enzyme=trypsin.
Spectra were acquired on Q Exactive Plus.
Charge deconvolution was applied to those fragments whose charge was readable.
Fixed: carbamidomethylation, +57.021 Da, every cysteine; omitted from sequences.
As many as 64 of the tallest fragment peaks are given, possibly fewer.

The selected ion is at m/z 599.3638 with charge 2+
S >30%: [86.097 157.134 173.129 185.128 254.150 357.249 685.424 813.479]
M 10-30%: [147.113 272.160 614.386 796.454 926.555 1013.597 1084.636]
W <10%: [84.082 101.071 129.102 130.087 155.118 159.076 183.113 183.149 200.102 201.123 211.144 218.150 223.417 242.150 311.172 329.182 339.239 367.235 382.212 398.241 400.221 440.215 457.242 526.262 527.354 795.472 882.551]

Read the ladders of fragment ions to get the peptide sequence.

Precursor: m/z 599.3638; charge: 2+; neutral mass: 1196.713 Da.

In the y series, reading runs from the C-terminus and begins at water plus a proton (19.018):
y1 147.113: +128.095 = K
y3 357.249: +210.136 = maybe L/I + P; order not shown
y5 527.354: +170.105 = maybe A + V, or G + L/I; order not shown
y6 614.386: +87.032 = S
y7 685.424: +71.038 = A
y8 813.479: +128.055 = Q
y10 1013.597: +200.118 = maybe L/I + S, or T + V; order not shown
y11 1084.636: +71.039 = A
Between the last y ion and the whole peptide (MH+): 113.08 = L/I

The b series is read from the N-terminus and starts from a proton (1.007):
b2 185.128: +184.121 = maybe A + L/I; order not shown
b3 272.160: +87.032 = S

The complement of y 813.479 lies 113.09 from b 272.160: L/I

So far the sequence reads LASLQAS<170.105><210.136>K, with masses in place of the unread parts. Mass does not tell L from I, so L stands for either.

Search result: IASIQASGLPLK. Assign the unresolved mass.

- GL: calculated 170.106, observed 170.105
- PL: calculated 210.137, observed 210.136
Peptide mass: 1196.713 Da (calculated).

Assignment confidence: confident, 99%
Peaks accounted for:
y1	147.113
y3	357.249
y5	527.354
y6	614.386
y7	685.424
y8	813.479
y10	1013.597
y11	1084.636
b2	185.128
b3	272.160
y1-H2O	129.102
y1-NH3	130.087
y3-H2O	339.239
y8-H2O	795.472
y8-NH3	796.454
y8-H2O^2+	398.241
b3-H2O	254.150
b4-H2O	367.235
a2	157.134
internal AS	159.076
internal SI-CO	173.129
internal SI-H2O	183.113
internal LP-CO	183.149
internal QA	200.102
internal SI	201.123
internal LP	211.144
internal IQ	242.150
internal SIQ-H2O	311.172
internal SIQ	329.182
internal ASIQ	400.221
immonium K-NH3	84.082
immonium L/I	86.097
immonium Q	101.071